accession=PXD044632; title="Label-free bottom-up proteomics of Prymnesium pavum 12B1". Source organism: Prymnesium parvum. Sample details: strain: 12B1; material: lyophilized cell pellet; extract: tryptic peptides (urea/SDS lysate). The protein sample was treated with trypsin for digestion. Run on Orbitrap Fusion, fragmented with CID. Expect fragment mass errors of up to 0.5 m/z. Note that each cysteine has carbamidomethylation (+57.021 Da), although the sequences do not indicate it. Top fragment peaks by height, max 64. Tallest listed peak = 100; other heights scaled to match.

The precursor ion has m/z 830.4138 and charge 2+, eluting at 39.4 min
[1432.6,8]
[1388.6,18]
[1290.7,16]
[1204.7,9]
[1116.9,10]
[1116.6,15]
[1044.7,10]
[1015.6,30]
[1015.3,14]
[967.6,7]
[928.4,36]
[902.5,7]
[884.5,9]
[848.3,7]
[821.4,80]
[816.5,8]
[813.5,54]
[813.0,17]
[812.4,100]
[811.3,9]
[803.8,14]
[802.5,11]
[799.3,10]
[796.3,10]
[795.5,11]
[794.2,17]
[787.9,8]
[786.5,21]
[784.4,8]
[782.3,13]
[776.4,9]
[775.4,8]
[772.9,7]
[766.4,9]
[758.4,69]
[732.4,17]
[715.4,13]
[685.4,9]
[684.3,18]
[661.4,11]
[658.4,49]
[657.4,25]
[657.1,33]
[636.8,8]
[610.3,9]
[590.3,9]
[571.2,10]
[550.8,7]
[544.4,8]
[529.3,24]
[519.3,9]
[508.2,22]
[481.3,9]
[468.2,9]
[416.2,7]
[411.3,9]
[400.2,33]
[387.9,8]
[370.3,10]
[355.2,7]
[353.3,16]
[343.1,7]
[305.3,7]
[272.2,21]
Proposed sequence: QVAASSTSVATGAEGAPR (0.99)
PTMs: none
Chemical formula: C67H114N22O27
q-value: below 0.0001
From protein: Replication termination factor 2 (AB1Y20_015767, A0AB34JXQ5)
Protein positions: 226-243
Protein's organism: Prymnesium parvum
Neutral mass: 1658.813 Da
Identified fragments: 812.4: y9-NH3, 821.4: precursor-H2O++, 758.4: y8, 928.4: y10, 657.1: y7, 400.2: y4, 1015.6: y11, 529.3: y5, 508.2: y11++, 272.2: y2, 1388.6: b16, 732.4: b8, 353.3: b4-NH3, 1290.7: y14, 1116.6: y12, 715.4: b8-NH3, 370.3: b4, 884.5: b10-H2O, 766.4: y17++, 544.4: b6, 1432.6: y16, 636.8: y14-H2O++, 343.1: y3, 902.5: b10